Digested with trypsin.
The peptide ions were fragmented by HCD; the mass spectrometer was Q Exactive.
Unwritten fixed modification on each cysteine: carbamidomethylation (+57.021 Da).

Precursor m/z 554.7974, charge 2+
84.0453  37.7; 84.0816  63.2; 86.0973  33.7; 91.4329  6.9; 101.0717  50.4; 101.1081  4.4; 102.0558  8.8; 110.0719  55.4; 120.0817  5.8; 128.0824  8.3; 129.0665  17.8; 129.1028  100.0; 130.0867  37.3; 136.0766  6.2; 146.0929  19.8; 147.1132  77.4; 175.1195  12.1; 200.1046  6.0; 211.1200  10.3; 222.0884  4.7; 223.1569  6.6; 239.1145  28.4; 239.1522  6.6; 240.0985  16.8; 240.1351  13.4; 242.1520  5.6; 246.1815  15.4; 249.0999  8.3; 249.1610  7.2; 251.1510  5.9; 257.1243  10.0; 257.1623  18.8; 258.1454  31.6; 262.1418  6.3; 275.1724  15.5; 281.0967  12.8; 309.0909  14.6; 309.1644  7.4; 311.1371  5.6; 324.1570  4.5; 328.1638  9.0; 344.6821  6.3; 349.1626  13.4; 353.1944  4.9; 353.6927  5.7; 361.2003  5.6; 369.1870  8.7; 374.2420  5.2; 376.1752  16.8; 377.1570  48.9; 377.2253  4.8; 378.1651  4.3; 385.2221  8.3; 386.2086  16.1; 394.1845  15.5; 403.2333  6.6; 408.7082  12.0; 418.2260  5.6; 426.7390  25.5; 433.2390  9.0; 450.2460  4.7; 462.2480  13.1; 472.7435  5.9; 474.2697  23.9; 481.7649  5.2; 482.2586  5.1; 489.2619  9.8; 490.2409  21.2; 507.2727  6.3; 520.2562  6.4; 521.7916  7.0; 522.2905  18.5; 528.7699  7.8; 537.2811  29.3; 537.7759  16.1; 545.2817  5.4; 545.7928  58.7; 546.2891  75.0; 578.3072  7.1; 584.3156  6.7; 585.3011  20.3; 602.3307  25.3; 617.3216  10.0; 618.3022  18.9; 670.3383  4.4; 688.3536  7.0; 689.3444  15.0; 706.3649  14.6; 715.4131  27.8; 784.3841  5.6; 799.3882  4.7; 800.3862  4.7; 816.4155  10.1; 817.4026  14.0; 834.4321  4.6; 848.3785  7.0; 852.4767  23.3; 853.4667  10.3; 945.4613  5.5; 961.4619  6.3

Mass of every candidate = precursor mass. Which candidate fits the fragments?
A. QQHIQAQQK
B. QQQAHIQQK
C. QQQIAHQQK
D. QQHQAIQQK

It's A: QQHIQAQQK. Matched b and y fragment ions: 13 for A, 8 for B, 8 for C and 10 for D.

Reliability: firm, 99%
Labelled peaks: 147.1132 [y1+], 275.1724 [y2+], 403.2333 [y3+], 474.2697 [y4+], 602.3307 [y5+], 715.4131 [y6+], 852.4767 [y7+], 426.7390 [y7++], 257.1243 [b2+], 394.1845 [b3+], 507.2727 [b4+], 706.3649 [b6+], 834.4321 [b7+], 129.1028 [y1-H2O+], 130.0867 [y1-NH3+], 257.1623 [y2-H2O+], 258.1454 [y2-NH3+], 385.2221 [y3-H2O+], 386.2086 [y3-NH3+], 585.3011 [y5-NH3+], 418.2260 [y7-NH3++], 482.2586 [y8-NH3++], 239.1145 [b2-H2O+], 240.0985 [b2-NH3+], 376.1752 [b3-H2O+], 377.1570 [b3-NH3+], 489.2619 [b4-H2O+], 490.2409 [b4-NH3+], 617.3216 [b5-H2O+], 618.3022 [b5-NH3+], 309.1644 [b5-H2O++], 688.3536 [b6-H2O+], 689.3444 [b6-NH3+], 344.6821 [b6-H2O++], 816.4155 [b7-H2O+], 817.4026 [b7-NH3+], 408.7082 [b7-H2O++], 945.4613 [b8-NH3+], 472.7435 [b8-H2O++], 101.0717 [a1+], 545.7928 [p-H2O++], 546.2891 [p-NH3++], 200.1046 [internal QA], 223.1569 [internal HI-CO], 242.1520 [internal IQ], 251.1510 [internal HI], 328.1638 [internal QAQ], 450.2460 [internal HIQA], 84.0453 [imm(Q-NH3)], 84.0816 [imm(K-NH3)], 86.0973 [imm(L/I)], 101.1081 [imm(K)], 110.0719 [imm(H)]